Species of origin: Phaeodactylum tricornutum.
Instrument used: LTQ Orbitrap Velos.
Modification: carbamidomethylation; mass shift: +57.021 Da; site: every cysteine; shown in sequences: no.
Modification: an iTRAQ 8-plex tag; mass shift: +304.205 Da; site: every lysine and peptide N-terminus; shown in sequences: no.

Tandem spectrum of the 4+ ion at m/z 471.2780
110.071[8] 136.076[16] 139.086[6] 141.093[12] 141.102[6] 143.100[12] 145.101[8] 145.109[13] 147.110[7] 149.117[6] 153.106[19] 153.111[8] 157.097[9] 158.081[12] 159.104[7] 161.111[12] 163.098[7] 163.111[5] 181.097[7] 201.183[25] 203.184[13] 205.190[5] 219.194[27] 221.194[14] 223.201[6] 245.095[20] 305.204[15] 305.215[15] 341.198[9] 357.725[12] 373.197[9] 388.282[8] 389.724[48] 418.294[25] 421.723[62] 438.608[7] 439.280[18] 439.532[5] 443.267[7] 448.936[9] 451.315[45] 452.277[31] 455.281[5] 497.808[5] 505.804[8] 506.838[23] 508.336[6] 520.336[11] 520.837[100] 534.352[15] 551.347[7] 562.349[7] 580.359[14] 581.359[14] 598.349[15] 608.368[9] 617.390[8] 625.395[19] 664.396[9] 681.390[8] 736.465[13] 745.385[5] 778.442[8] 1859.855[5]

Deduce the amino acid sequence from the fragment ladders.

The precursor sits at m/z 471.2780 with charge 4+, so the neutral mass is 1881.083 Da.

y series (read from the C-terminus; start 19.018, water plus a proton):
y1 451.315: +432.297 = K(+304.21)
y2 598.349: +147.034 = M(+15.99)
y3 745.385: +147.036 = M(+15.99)
From the final y ion to the whole peptide (MH+): 1136.71 = unidentified residues

b-ion series, N-terminus onward, starting at 1.007 (a proton):
b1 452.277: +451.270 = F with the terminal +304.21
b2 551.347: +99.070 = V
b3 608.368: +57.021 = G

The complement of y 745.385 lies 529.34 from b 608.368: a gap, perhaps K(+304.21) + P

The steps fix FVG[529.34 Da]M[+15.9949]M[+15.9949]K, where a mass stands for residues that they leave open.

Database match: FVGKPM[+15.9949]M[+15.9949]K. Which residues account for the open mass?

Gap 529.34 -> K[+304.2054]P (529.353)
Peptide mass: 1881.098 Da (calculated).

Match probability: 98%
Labelled peaks: 451.315: y1 +K, 598.349: y2 +M[+15.9949], 745.385: y3 +M[+15.9949], 373.197: y3++, 421.723: y4++ +P, 452.277: b1 +F, 551.347: b2 +V, 608.368: b3 +G, 520.837: b4++ +K, 534.352: y2-CH4SO, 681.390: y3-CH4SO, 341.198: y3-CH4SO++, 778.442: y4-CH4SO, 389.724: y4-CH4SO++, 455.281: p-CH4SO++++, 305.215: whole tag